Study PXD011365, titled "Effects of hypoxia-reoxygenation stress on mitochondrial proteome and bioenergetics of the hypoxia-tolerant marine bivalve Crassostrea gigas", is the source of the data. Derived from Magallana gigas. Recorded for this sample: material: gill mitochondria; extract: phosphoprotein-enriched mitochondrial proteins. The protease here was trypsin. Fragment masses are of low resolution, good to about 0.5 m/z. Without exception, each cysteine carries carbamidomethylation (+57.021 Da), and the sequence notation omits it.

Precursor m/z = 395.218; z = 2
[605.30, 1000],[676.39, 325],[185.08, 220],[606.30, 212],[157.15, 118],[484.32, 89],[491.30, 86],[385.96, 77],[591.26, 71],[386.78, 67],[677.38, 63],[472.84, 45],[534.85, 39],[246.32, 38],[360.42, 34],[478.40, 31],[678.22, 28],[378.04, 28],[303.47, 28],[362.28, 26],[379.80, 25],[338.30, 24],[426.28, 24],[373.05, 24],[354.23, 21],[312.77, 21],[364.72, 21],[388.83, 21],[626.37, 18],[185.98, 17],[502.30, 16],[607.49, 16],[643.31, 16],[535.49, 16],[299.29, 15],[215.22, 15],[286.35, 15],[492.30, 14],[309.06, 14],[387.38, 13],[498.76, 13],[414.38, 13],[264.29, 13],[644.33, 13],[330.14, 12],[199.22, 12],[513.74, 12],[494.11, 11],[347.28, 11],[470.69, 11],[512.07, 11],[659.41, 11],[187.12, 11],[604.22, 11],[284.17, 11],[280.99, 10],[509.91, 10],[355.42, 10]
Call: IANMNVK, high, 99%
Modified residues: none | Elemental formula: C33H60N10O10S | Matched intensity: 65% | Cleavages seen: 4 of 6 | Precursor neutral mass: 788.421 Da | Stretches of unproven order: N5-K7
What each peak is:
[605.30, 1000] "y5",[676.39, 325] "y6",[185.08, 220] "b2",[606.30, 212] "y5 iso1",[157.15, 118] "a2",[484.32, 89] "?",[491.30, 86] "y4",[385.96, 77] "?",[591.26, 71] "?",[386.78, 67] "?",[677.38, 63] "y6 iso1",[472.84, 45] "?",[534.85, 39] "?",[246.32, 38] "?",[360.42, 34] "y3",[478.40, 31] "?",[678.22, 28] "?",[378.04, 28] "?",[303.47, 28] "?",[362.28, 26] "?",[379.80, 25] "?",[338.30, 24] "?",[426.28, 24] "?",[373.05, 24] "?",[354.23, 21] "?",[312.77, 21] "?",[364.72, 21] "?",[388.83, 21] "?",[626.37, 18] "?",[185.98, 17] "?",[502.30, 16] "?",[607.49, 16] "?",[643.31, 16] "?",[535.49, 16] "?",[299.29, 15] "?",[215.22, 15] "?",[286.35, 15] "?",[492.30, 14] "y4 iso1",[309.06, 14] "?",[387.38, 13] "?",[498.76, 13] "?",[414.38, 13] "?",[264.29, 13] "?",[644.33, 13] "?",[330.14, 12] "?",[199.22, 12] "?",[513.74, 12] "?",[494.11, 11] "?",[347.28, 11] "?",[470.69, 11] "?",[512.07, 11] "?",[659.41, 11] "?",[187.12, 11] "?",[604.22, 11] "?",[284.17, 11] "?",[280.99, 10] "?",[509.91, 10] "?",[355.42, 10] "?"